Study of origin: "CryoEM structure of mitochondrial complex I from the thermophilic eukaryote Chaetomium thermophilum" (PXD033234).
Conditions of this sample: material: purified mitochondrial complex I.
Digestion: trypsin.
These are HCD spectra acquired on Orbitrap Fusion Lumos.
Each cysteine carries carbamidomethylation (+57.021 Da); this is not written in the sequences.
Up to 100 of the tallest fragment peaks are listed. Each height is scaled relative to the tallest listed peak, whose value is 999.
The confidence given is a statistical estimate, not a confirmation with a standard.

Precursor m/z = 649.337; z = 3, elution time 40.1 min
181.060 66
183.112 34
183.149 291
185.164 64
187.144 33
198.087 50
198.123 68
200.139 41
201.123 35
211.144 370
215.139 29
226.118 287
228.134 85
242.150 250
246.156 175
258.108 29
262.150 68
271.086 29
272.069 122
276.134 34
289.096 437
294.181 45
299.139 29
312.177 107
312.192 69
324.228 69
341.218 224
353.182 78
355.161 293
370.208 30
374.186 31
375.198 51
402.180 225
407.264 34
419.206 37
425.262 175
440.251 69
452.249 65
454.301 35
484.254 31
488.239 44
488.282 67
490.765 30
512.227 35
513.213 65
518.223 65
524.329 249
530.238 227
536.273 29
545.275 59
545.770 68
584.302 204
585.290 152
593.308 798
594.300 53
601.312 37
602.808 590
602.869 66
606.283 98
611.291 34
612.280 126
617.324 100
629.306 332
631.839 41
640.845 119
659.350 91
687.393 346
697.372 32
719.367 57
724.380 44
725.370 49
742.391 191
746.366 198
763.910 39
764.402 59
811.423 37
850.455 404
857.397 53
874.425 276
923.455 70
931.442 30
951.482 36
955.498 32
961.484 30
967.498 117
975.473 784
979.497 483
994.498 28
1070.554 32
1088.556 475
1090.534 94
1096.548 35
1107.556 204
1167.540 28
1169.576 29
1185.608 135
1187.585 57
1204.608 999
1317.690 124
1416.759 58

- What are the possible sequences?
  * CQLQVLPQEYYVLHR - 0.99

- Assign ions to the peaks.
  183.149: internal-LP-CO; 198.123: internal-PQ-CO; 200.139: internal-QV-CO; 211.144: internal-LP; 226.118: internal-PQ; 228.134: internal-QV; 242.150: internal-QL; 258.108: internal-QE; 271.086: b2-H2O; 272.069: b2-NH3; 289.096: b2; 312.177: y2; 341.218: internal-LQV; 355.161: internal-PQE; 370.208: internal-QLQ; 374.186: a3; 402.180: b3; 425.262: y3; 454.301: internal-LQVL; 512.227: b4-H2O; 513.213: b4-NH3; 518.223: internal-PQEY; 524.329: y4; 530.238: b4; 545.275: y8-H2O++; 545.770: y8-NH3++; 594.300: y9-NH3++; 601.312: a5; 602.808: y9++; 611.291: b5-H2O; 612.280: b5-NH3; 629.306: b5; 659.350: y10++; 687.393: y5; 724.380: b6-H2O; 725.370: b6-NH3; 742.391: b6; 763.910: y12-H2O++; 764.402: y12-NH3++; 850.455: y6; 961.484: y7-H2O; 967.498: b8; 979.497: y7; 1090.534: y8-NH3; 1096.548: b9; 1107.556: y8; 1187.585: y9-NH3; 1204.608: y9; 1317.690: y10; 1416.759: y11

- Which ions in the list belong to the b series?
  b2, b3, b4, b5, b6, b8 and b9.

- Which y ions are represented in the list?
  y2, y3, y4, y5, y6, y7, y8, y9, y10 and y11.